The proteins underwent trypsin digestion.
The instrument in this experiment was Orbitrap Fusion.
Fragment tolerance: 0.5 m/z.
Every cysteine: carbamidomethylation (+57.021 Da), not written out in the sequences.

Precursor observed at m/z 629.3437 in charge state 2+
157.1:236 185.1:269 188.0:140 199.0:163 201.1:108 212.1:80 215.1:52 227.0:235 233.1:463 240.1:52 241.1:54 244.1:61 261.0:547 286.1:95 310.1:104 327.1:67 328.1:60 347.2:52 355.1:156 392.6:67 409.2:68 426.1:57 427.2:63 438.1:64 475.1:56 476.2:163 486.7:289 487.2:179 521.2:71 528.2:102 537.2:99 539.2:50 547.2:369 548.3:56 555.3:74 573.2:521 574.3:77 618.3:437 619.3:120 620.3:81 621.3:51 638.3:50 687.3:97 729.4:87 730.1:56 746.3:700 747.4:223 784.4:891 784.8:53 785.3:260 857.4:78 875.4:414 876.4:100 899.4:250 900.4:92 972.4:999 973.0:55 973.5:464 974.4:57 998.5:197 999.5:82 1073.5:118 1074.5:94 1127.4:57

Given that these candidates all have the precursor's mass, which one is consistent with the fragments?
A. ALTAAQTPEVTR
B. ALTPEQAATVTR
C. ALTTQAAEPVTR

B, namely ALTPEQAATVTR. b and y ions matched to peaks: 6 for A, 13 for B and 6 for C.

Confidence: 99%
Interpreted peaks: 476.2 (y4); 547.2 (y5); 618.3 (y6); 310.1 (y6^2+); 746.3 (y7); 875.4 (y8); 438.1 (y8^2+); 972.4 (y9); 486.7 (y9^2+); 1073.5 (y10); 537.2 (y10^2+); 185.1 (b2); 286.1 (b3); 729.4 (y7-NH3); 857.4 (y8-H2O); 528.2 (y10-H2O^2+); 355.1 (a4); 157.1 (a2 or y1-H2O); 548.3 (y5 M+1); 619.3 (y6 M+1); 747.4 (y7 M+1); 876.4 (y8 M+1); 1074.5 (y10 M+1)